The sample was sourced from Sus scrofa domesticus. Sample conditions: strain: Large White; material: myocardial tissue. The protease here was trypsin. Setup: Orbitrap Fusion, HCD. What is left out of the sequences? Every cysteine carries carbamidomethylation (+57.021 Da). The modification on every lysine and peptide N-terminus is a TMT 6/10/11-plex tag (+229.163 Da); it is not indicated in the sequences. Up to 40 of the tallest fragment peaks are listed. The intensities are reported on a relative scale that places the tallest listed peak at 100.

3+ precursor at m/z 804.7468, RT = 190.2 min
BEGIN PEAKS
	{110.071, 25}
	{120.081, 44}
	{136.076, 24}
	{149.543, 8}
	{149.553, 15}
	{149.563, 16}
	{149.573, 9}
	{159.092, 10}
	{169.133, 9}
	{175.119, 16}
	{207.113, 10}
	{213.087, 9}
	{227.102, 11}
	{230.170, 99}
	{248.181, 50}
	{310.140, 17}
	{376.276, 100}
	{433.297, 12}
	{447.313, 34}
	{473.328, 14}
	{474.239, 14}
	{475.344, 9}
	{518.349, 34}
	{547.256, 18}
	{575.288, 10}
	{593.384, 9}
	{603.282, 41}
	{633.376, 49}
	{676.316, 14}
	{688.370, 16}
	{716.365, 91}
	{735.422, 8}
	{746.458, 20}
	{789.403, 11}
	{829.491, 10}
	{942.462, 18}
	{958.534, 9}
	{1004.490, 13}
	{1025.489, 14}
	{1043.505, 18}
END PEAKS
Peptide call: EDEIPETISFEM(ox)LDAAK (confidence 99%)
PTMs: oxidation on M12; Molecular formula: C100[13C]8H172N20[15N]2O37S; Theoretical neutral mass: 2411.2184 Da; Mass error: +0.1 ppm; Matched intensity: 65%; Neutral mass: 2411.219 Da; Residues whose order the peaks leave open: E1-D2, P5-E6, I8-M12
Matched peaks: Imm-F (120.081), internal PE (227.102), tag ion (230.170), y1 (376.276), y2 (447.313), b2 (474.239), y3 (518.349), a3 (575.288), b3 (603.282), y4 (633.376), a4 (688.370), b4 (716.365), y5 (746.458), b6 (942.462), y7-CH4SO (958.534), b7-H2O (1025.489), b7 (1043.505)